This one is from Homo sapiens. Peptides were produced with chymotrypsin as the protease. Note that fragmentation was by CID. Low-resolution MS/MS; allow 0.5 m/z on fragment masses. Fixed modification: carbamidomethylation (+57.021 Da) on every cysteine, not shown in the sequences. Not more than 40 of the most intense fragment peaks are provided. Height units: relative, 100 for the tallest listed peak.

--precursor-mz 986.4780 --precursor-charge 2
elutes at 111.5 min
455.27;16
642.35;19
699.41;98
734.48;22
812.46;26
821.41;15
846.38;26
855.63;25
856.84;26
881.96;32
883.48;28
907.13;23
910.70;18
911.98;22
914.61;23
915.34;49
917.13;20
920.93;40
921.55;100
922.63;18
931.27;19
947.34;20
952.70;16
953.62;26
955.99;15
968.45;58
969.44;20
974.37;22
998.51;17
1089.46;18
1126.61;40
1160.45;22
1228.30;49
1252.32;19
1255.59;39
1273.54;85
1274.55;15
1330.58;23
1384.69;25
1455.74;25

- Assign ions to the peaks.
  {"y6": 642.35, "y7 +G": 699.41, "y8 +L": 812.46, "y9 +A": 883.48, "y10 +D": 998.51, "y12 +GA": 1126.61, "y13 +E": 1255.59, "y14 +E": 1384.69, "y15 +A": 1455.74, "y16++ +W": 821.41, "y17++ +A": 856.84, "b7": 846.38, "b9 +GA": 974.37, "b10 +D": 1089.46, "b11 +A": 1160.45, "b12 +L": 1273.54, "b13 +G": 1330.58, "b18++": 920.93, "b12 13C": 1274.55}

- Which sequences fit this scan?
  * VCAWAEEGADALGPDGKLL (0.99)

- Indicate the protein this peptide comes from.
  Ketohexokinase (KHK, P50053), residues 222 to 240.

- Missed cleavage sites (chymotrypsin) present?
  Missed cleavages: 3; C-terminal to W4, L12 and L18.